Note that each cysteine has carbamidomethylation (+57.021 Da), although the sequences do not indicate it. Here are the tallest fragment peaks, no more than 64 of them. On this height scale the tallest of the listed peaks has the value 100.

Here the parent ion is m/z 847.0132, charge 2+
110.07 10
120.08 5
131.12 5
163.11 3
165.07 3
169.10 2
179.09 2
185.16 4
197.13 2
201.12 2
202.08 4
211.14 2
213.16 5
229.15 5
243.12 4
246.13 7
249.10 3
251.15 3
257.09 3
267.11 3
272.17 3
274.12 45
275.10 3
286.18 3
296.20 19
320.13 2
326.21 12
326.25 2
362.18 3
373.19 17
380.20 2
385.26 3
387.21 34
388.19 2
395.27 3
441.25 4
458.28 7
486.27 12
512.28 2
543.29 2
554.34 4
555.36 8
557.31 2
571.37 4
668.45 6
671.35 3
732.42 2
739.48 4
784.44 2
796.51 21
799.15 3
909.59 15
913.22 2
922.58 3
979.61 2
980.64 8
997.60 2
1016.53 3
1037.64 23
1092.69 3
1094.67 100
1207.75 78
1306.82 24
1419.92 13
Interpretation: LCLVLGGALGALGLLRP (0.99)
Molecular formula: C77H137N21O19S | Theoretical neutral mass: 1692.0120 Da | Error: -0.1 ppm | Bonds covered: 13 of 16 | Neutral mass: 1692.012 Da
Peak annotations:
* 1094.67 = y(12)
* 1207.75 = y(13)
* 274.12 = b(2)
* 387.21 = b(3)
* 1306.82 = y(14)
* 1037.64 = y(11)
* 796.51 = y(8)
* 373.19 = internal CLV
* 909.59 = y(9)
* 1419.92 = y(15)
* 486.27 = b(4)
* 980.64 = y(10)
* 555.36 = y(5)
* 246.13 = a(2)
* 458.28 = a(4)
* 668.45 = y(6)
* 213.16 = internal LV
* 739.48 = y(7)
* 185.16 = internal LV-CO
* 272.17 = y(2)
* 385.26 = y(3)
* 784.44 = b(8)
* 326.25 = internal LVL

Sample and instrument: Experimental condition: run type: standard. Fragment ions were generated by HCD. Material: synthetic peptides.